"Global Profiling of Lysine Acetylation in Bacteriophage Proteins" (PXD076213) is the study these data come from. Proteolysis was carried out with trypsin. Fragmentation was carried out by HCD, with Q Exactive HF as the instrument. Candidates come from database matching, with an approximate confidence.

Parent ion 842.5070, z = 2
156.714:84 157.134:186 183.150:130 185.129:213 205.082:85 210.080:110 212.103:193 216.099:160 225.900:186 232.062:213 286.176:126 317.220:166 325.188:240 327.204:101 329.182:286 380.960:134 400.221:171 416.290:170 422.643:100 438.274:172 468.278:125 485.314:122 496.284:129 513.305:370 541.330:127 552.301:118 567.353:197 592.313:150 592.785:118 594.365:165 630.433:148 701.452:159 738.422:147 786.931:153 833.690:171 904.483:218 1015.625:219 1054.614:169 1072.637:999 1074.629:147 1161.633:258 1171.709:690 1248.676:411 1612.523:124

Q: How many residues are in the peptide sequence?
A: Its length is 17 residues.

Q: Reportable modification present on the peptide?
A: None to report.

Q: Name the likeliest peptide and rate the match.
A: {"ALTNLVGNSLATIVVAK": "99%"}

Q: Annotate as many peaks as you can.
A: 157.134: a2 | 185.129: b2 | 216.099: int(TN) | 286.176: b3 | 317.220: y3 | 327.204: int(NLV) | 329.182: int(LTN) | 400.221: b4 | 416.290: y4 | 485.314: a5 | 496.284: b5-NH3 | 513.305: b5 | 594.365: b6-H2O | 701.452: y7 | 1015.625: y10 | 1072.637: y11 | 1171.709: y12
Another precursor seems to contribute: LPNISASVAQLTAC[Carbamidomethyl]IK (2+, m/z 843.47): 325.188: b3 | 438.274: b4 | 592.313: y5 | 1161.633: y11